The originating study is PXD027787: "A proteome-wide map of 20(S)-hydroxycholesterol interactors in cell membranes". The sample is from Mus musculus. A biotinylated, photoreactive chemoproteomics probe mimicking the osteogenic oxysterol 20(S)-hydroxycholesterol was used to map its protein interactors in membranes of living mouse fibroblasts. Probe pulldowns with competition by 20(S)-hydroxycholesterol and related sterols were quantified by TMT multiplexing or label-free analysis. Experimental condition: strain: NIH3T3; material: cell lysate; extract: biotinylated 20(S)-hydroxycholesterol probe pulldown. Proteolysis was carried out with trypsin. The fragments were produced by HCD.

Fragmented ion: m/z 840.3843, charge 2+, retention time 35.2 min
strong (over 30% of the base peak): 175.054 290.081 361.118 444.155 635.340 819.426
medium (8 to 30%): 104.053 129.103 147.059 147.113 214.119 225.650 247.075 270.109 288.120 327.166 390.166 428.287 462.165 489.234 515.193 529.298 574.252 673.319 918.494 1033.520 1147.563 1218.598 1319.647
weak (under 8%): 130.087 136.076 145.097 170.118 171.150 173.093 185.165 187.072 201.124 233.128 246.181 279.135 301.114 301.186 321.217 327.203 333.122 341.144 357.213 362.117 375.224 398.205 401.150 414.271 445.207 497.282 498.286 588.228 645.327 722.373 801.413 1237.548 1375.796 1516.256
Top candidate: (carb)-MDATANDVPSPYEVK - highly likely
Formula: C71H110N18O27S | Calculated mass: 1678.7509 Da | Mass error: +1.9 ppm | Explained intensity: 81% | Bond coverage: 13 of 14 | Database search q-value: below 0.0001 | Species: Mus musculus | Order not fixed by the main ion series: P11-Y12
Labelled peaks: 819.426: y_7, 290.081: b_2, 635.340: y_5, 444.155: b_4-H2O, 361.118: b_3, 175.054: b_1, 918.494: y_8, 390.166: int PYE, 462.165: b_4, 1147.563: y_10, 515.193: b_5-H2O, 1218.598: y_11, 574.252: int PSPYE, 673.319: int PSPYEV, 1319.647: y_12, 288.120: int DAT, 129.103: y_1-H2O, 104.053: imm. M, 1033.520: y_9, 147.113: y_1, 147.059: a_1, 270.109: int DAT-H2O, 489.234: int PYEV, 333.122: a_3, 246.181: y_2, 357.213: y_3-H2O, 130.087: y_1-NH3, 722.373: y_6, 445.207: int PSPY, 301.114: int AND, 136.076: imm. Y, 145.097: int AT-CO, 375.224: y_3, 173.093: int AT, 187.072: int DA, 801.413: y_7-H2O